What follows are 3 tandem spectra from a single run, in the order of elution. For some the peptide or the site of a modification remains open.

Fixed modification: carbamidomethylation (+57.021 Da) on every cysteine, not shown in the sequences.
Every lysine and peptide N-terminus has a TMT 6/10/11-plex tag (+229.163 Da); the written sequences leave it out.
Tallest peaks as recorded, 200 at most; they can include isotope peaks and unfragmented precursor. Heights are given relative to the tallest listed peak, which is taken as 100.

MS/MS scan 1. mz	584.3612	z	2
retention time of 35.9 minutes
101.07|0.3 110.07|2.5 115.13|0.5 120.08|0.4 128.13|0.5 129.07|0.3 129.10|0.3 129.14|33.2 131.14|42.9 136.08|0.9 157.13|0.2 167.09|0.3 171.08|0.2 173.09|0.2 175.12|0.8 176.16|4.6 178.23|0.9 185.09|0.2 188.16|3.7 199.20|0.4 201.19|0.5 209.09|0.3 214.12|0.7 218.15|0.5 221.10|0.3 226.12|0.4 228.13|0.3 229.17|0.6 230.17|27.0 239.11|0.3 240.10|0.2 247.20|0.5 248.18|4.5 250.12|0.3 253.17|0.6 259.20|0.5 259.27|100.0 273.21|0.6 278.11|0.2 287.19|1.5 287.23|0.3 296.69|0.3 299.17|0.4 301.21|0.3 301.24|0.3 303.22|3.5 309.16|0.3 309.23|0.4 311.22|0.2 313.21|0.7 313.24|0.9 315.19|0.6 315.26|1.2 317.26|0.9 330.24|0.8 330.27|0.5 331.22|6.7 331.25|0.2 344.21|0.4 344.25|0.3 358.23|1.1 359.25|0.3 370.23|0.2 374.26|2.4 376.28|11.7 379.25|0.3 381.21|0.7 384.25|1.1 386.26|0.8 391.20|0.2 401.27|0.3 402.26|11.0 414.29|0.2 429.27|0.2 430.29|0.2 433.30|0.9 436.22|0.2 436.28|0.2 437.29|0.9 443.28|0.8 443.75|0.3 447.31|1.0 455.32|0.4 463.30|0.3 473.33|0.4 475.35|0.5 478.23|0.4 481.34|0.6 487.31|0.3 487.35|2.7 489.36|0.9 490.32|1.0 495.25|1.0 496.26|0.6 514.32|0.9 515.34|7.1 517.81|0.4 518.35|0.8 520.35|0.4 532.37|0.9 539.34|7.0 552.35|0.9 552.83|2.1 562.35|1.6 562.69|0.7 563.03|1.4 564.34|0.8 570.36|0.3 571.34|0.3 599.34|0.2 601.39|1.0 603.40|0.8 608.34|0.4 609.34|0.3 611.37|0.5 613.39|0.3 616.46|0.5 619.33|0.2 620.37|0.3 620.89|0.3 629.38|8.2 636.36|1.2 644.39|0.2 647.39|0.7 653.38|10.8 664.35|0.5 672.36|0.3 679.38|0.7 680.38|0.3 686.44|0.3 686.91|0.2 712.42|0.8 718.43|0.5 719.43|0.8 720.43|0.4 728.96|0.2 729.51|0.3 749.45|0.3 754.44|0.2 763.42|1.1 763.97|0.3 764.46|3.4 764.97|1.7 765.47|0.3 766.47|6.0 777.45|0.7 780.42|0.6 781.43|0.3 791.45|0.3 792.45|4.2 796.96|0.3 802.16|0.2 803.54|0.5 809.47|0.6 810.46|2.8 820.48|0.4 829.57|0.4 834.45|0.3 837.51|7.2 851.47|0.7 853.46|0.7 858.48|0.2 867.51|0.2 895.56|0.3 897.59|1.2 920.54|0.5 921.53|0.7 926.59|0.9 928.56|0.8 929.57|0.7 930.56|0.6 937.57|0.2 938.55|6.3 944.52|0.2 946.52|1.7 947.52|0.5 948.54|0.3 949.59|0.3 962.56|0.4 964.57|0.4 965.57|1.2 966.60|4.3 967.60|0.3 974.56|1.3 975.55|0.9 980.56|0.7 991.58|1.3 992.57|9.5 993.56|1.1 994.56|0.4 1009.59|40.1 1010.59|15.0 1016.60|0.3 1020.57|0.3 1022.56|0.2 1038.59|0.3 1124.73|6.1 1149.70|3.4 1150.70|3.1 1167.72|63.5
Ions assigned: no ion series assigned
Proposed peptide: no peptide assigned

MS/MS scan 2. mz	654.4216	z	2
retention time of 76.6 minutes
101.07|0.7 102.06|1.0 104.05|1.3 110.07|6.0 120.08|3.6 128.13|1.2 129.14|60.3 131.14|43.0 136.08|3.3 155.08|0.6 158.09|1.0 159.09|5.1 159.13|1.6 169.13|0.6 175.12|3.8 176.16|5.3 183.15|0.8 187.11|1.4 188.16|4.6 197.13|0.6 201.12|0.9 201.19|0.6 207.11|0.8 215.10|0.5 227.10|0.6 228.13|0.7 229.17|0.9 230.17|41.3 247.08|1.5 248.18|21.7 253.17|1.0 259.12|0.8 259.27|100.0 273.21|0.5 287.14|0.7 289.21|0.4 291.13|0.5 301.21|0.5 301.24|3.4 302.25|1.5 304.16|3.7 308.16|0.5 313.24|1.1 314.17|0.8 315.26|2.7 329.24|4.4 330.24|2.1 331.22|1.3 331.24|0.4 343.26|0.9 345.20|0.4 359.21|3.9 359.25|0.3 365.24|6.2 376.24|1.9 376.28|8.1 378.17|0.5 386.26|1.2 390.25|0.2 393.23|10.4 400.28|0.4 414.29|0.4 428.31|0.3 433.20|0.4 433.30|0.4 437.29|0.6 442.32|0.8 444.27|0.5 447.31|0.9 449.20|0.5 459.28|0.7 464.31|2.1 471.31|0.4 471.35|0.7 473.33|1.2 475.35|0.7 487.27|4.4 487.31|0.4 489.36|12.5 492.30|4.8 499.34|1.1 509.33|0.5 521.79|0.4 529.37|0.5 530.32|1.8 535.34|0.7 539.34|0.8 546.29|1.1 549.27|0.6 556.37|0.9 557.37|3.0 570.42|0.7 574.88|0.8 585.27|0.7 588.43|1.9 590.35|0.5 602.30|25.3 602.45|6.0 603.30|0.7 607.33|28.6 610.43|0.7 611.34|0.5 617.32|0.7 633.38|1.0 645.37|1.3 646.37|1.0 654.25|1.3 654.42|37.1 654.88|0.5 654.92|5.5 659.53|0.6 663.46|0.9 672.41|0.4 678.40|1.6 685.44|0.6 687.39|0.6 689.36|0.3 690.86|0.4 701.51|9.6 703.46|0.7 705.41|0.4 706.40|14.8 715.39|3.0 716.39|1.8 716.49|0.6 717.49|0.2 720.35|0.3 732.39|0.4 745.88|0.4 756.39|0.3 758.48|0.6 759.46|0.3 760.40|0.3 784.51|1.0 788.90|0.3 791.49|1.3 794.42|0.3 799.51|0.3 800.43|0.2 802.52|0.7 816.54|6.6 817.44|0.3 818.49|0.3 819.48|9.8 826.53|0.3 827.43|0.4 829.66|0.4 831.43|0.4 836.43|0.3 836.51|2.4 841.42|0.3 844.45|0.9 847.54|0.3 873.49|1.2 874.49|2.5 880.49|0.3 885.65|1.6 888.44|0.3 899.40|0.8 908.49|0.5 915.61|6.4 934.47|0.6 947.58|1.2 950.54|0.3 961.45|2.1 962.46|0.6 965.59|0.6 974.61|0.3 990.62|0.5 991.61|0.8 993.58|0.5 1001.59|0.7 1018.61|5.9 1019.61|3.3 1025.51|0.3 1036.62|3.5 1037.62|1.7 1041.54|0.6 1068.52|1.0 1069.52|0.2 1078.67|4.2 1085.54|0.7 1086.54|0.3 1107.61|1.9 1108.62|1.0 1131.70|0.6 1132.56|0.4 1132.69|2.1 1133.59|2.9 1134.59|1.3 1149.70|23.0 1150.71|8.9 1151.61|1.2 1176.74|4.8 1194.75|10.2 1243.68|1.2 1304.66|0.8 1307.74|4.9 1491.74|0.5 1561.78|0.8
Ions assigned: no ion series assigned
Proposed peptide: unassigned

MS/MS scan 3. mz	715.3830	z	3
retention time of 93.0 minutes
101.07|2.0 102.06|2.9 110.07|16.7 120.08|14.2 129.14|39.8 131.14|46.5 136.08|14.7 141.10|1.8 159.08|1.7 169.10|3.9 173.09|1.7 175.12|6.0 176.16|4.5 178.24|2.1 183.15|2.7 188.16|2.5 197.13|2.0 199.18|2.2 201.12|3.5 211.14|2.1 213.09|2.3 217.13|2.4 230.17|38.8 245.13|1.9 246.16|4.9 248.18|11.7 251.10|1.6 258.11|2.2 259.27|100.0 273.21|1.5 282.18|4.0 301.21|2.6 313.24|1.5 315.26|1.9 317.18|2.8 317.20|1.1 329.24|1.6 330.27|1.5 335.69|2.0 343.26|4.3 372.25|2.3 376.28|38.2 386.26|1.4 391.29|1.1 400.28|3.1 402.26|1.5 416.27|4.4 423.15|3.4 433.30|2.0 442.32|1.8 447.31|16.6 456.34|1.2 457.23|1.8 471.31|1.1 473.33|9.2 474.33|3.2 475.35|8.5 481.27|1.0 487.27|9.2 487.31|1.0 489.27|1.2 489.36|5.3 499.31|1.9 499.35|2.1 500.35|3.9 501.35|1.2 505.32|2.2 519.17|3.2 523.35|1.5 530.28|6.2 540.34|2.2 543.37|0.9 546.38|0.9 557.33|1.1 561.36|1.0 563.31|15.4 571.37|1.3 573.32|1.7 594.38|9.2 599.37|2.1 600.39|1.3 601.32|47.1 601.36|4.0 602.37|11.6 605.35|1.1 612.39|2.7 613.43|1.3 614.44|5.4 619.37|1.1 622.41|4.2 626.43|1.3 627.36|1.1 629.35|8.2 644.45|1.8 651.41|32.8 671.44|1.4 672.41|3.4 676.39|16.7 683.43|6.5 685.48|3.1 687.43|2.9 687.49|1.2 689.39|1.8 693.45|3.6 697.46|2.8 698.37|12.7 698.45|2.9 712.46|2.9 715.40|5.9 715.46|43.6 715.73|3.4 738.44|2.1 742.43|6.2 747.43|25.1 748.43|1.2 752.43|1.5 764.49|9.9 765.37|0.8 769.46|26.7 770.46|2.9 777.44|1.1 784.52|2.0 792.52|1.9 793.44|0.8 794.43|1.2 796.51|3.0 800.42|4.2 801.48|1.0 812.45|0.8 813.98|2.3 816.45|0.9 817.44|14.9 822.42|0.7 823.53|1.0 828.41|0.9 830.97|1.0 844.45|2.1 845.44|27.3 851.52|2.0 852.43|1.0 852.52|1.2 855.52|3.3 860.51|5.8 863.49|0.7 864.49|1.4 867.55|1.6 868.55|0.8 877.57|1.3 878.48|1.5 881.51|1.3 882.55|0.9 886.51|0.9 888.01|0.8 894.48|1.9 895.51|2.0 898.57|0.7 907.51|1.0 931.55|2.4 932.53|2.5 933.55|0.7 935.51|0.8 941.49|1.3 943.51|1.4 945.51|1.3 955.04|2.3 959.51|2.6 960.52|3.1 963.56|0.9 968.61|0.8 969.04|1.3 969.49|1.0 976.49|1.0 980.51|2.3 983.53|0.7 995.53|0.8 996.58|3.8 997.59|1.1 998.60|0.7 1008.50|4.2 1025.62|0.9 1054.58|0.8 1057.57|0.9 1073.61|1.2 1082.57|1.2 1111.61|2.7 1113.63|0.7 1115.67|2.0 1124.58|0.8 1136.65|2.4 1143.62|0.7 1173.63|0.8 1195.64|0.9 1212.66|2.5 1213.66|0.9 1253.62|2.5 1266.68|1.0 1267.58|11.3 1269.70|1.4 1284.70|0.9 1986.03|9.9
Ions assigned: no ion series assigned
Proposed peptide: unassigned

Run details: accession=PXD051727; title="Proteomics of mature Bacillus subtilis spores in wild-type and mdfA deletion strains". Derived from Bacillus subtilis PY79. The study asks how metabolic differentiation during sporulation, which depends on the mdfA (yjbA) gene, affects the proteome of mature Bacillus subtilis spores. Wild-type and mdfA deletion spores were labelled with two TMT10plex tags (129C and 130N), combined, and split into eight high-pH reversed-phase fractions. The proteins were cleaved with trypsin. For these measurements the instrument was Orbitrap Fusion.